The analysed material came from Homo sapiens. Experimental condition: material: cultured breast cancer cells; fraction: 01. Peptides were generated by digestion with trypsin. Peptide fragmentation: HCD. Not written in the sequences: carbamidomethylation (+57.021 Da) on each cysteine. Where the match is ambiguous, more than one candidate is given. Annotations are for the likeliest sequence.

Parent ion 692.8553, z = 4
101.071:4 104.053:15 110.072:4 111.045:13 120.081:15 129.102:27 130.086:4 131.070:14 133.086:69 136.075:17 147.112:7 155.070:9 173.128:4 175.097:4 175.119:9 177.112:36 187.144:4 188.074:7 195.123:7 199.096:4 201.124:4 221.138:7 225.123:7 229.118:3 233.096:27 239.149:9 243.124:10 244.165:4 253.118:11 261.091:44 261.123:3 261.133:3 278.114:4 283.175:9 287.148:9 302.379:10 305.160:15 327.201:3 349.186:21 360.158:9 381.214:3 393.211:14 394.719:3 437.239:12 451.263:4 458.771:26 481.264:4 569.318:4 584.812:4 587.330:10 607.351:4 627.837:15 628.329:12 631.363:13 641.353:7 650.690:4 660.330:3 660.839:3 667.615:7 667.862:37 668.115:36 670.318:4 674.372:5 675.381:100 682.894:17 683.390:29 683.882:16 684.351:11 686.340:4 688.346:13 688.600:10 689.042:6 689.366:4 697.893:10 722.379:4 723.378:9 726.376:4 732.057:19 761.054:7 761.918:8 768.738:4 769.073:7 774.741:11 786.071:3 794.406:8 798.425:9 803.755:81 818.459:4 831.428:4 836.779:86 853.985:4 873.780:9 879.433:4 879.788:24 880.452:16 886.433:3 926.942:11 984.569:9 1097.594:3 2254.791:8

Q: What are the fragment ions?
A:
147.112 → y1 +K
458.771 → y7++
584.812 → y9++ +HD
641.353 → y10++ +L
697.893 → y11++ +L
761.918 → y12++ +Q
818.459 → y13++ +L
853.985 → y14++ +A
650.690 → y16+++ +DK
689.042 → y17+++ +D
1097.594 → y18++ +E
732.057 → y18+++
774.741 → y19+++ +Q
803.755 → y20+++ +S
836.779 → y21+++ +V
627.837 → y21++++
879.788 → y22+++ +E
261.091 → b2 +ME
360.158 → b3 +V
926.942 → b16++
129.102 → y1-H2O
130.086 → y1-NH3
233.096 → a2
688.346 → precursor-H2O++++
688.600 → precursor-NH3++++
101.071 → Q immonium
104.053 → M immonium
110.072 → H immonium

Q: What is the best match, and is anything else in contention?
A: MEVSQEDDKALQLLHDIREQSRK
Probability: 99%